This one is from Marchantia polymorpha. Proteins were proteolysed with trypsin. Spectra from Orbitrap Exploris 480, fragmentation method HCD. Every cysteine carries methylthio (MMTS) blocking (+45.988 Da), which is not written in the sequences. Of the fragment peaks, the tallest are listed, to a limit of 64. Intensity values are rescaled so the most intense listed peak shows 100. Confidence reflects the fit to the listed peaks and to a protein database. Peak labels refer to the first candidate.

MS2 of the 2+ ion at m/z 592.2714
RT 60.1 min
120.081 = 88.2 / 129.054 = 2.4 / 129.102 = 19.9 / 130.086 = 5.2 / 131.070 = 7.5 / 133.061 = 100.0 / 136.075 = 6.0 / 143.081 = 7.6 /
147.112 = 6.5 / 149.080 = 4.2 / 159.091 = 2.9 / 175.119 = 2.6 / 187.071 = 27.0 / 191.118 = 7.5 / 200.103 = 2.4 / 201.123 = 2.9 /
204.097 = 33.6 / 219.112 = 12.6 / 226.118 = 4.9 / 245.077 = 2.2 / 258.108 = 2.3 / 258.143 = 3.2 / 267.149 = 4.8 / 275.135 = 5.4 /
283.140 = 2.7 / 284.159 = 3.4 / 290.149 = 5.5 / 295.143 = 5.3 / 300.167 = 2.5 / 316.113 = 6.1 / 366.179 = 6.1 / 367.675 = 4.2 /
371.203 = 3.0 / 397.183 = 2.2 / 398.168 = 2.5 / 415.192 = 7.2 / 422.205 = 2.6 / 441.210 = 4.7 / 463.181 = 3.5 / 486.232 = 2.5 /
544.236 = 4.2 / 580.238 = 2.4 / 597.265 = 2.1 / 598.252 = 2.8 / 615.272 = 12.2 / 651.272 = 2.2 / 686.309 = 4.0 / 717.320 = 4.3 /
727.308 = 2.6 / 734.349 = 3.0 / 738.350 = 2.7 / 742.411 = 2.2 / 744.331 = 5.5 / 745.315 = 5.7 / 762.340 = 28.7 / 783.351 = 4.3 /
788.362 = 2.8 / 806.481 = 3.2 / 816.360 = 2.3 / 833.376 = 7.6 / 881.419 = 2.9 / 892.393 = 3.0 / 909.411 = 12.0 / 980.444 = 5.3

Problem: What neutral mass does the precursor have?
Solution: In daltons, 1182.528, from (m/z − 1.00728) × 2.

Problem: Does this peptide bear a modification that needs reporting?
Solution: No reportable modification.

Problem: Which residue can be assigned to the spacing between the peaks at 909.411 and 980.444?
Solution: Observed 71.033, residue mass 71.037, matched to alanine (A).

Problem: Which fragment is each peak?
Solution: 133.061 = y1, 204.097 = y2, 275.135 = y3, 422.205 = y4, 300.167 = b3, 415.192 = b4, 544.236 = b5, 615.272 = b6, 762.340 = b7, 909.411 = b8, 980.444 = b9, 187.071 = y2-NH3, 258.108 = y3-NH3, 283.140 = b3-NH3, 397.183 = b4-H2O, 398.168 = b4-NH3, 597.265 = b6-H2O, 744.331 = b7-H2O, 745.315 = b7-NH3, 734.349 = a7, 881.419 = a8, 143.081 = internal-AA, 191.118 = internal-AF-CO, 219.112 = internal-AF, 245.077 = internal-DE, 267.149 = internal-FF-CO, 290.149 = internal-FAA, 295.143 = internal-FF, 316.113 = internal-DEA, 366.179 = internal-AFF, 463.181 = internal-DEAF, 120.081 = immonium F

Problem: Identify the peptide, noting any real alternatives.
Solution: GNKDEAFFAAN
Estimated confidence: near certain

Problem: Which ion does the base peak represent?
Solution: m/z 133.061 corresponds to y1, i.e. the last residue (N), charge 1+.

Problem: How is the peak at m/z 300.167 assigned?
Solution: The identity of the m/z 300.167 peak is b3: the first 3 residues (GNK), charge 1+.

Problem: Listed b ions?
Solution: b3, b4, b5, b6, b7, b8 and b9.

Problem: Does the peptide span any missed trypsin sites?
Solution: Cleavage did not occur after K3; the total is 1.